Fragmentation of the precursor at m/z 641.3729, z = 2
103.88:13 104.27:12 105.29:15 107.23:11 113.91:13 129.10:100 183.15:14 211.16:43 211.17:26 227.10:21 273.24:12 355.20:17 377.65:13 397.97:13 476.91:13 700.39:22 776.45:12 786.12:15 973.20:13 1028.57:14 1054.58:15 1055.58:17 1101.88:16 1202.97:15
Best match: unassigned

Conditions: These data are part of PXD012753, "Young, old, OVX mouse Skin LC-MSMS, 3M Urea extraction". The analysed material came from Mus musculus. Sample conditions: material: ventral skin; extract: urea extraction. The peptides were measured on Q Exactive.